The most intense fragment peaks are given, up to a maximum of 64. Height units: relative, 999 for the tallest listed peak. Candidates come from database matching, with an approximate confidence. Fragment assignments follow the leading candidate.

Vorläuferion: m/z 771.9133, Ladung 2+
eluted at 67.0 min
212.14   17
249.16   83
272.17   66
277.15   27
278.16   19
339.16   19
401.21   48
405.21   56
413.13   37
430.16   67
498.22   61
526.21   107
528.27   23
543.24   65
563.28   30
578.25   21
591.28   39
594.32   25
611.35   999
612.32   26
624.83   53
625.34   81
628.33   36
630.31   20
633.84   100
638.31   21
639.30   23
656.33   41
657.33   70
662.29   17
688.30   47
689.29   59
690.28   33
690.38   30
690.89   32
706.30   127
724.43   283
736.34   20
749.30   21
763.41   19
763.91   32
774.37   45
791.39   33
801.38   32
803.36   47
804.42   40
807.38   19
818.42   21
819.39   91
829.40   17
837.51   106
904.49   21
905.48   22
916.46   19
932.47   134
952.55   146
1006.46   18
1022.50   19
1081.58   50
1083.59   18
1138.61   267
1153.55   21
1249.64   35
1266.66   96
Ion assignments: a2 (249.16) | y2 (272.17) | b2 (277.15) | y3 (401.21) | b3 (405.21) | internal QGED (430.16) | a5 (563.28) | b5 (591.28) | y5-NH3 (594.32) | y5 (611.35) | y11-H2O(2+) (624.83) | y11-H2O(2+) isotope (625.34) | y11(2+) (633.84) | b6-H2O (688.30) | b6-NH3 (689.29) | y12(2+) (690.38) | y12(2+) isotope (690.89) | b6 (706.30) | y6 (724.43) | precursor-NH3(2+) (763.41) | precursor-NH3(2+) isotope (763.91) | a7 (791.39) | b7-H2O (801.38) | b7 (819.39) | y7 (837.51) | b8 (932.47) | y8 (952.55) | y9 (1081.58) | y10 (1138.61) | y11-NH3 (1249.64) | y11 (1266.66)
ID: YLQGEDIIPLEPR, 99%
Modifications: none
Precursor mass error: +2.0 ppm
Explained intensity: 76%
Backbone bonds with an ion: 10 of 12
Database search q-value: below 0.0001
Neutral mass: 1541.812 Da
Stretches of unproven order: P9-L10, P12-R13

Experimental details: Source species: Adineta vaga. Peptides were produced with trypsin as the protease. The mass spectrometer used for acquisition was timsTOF Pro.